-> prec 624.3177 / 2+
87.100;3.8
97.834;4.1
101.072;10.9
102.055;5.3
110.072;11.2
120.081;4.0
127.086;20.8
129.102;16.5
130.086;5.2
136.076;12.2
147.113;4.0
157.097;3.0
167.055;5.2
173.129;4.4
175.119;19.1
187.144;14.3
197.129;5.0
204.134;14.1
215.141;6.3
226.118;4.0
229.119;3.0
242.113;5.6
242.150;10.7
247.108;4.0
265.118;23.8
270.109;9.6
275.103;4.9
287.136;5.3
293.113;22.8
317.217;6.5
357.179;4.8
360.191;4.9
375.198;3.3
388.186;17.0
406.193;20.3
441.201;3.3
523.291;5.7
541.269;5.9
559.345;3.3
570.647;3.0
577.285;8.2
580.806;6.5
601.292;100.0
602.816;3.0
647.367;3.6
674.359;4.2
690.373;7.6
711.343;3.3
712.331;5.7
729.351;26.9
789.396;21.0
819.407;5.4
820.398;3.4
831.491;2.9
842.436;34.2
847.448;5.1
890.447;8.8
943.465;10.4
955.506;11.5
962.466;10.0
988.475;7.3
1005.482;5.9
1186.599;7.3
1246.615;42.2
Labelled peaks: 601.29 y5+; 842.44 y7+; 729.35 y6+; 265.12 a2+; 293.11 b2+; 406.19 b3+; 175.12 y1+; 388.19 b3-H2O+; 136.08 imm(Y); 101.07 imm(Q); 242.15 int. LQ; 712.33 y6-NH3+; 287.14 y2-NH3+; 102.06 a1+; 275.10 b2-H2O+; 226.12 int. QP; 375.20 y3+; 711.34 y6-H2O+
Top candidate: EYLLQPEAER
Conf.: almost certain
Other contenders: none
PTMs: none
Chemical formula: C55H86N14O19
Calculated mass: 1246.6194 Da
Intensity explained: 48%
Protein: Cyclic-di-GMP receptor FimW (fimW, Q9HUK7)
Location: 286-295
Taxon: Pseudomonas aeruginosa
Observed mass: 1246.621 Da

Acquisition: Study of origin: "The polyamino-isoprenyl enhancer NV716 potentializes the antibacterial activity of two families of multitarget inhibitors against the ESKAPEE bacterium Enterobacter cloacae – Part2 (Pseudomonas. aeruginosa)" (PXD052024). The analysed material came from Pseudomonas aeruginosa BWHPSA046. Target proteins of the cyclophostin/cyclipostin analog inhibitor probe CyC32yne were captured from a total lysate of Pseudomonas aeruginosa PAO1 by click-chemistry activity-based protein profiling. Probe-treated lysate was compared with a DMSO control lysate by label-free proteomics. Sample details: strain: PAO1; material: total cell lysate; extract: streptavidin enrichment of desthiobiotin-clicked proteins. The proteins had been digested by trypsin. Note that the instrument was Q Exactive Plus. Where isotope peaks gave a fragment's charge, it was converted to its singly charged m/z.